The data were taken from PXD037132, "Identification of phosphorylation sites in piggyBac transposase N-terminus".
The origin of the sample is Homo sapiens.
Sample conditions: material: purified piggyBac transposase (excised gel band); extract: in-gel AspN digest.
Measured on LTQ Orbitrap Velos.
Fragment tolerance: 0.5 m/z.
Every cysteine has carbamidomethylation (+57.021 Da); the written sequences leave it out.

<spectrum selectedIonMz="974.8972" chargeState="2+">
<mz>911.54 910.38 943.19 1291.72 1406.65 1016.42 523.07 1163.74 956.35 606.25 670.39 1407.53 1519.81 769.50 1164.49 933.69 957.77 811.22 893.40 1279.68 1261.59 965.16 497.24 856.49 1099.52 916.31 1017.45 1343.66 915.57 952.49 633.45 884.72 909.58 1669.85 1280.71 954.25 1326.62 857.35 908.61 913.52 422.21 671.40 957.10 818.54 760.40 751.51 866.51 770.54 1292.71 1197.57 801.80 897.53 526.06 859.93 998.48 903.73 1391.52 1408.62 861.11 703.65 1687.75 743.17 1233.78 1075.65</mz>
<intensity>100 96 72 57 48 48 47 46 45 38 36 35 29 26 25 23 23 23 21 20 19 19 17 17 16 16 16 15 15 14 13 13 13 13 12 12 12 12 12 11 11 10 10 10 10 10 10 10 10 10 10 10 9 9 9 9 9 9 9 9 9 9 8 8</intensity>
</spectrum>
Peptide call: GGVDTLDQM[+15.9949]CSVM[+15.9949]TCSR
Chance of being right: 99%
Modifications: oxidation on M9 and oxidation on M13 | Calculated monoisotopic mass: 1947.7795 Da | Precursor error: +0.2 ppm
Labelled peaks:
m/z 1291.72: y(10)
m/z 1406.65: y(11)
m/z 1016.42: y(8)
m/z 523.07: y(4)
m/z 1163.74: y(9)
m/z 670.39: y(5)
m/z 1407.53: y(11) iso1
m/z 1519.81: y(12)
m/z 769.50: y(6)
m/z 933.69: b(9)
m/z 811.22: y(13)++
m/z 1279.68: b(12)
m/z 1261.59: b(12)-H2O
m/z 856.49: y(7)
m/z 1017.45: y(8) iso1
m/z 915.57: b(9)-H2O
m/z 1669.85: b(15)-H2O
m/z 1280.71: b(12) iso1
m/z 857.35: y(7) iso1
m/z 422.21: y(3)
m/z 671.40: y(5) iso1
m/z 760.40: y(12)++
m/z 751.51: y(6)-H2O or y(12)-H2O++
m/z 770.54: y(6) iso1
m/z 1292.71: y(10) iso1
m/z 998.48: y(8)-H2O
m/z 1687.75: b(15)
m/z 1075.65: b(10)-H2O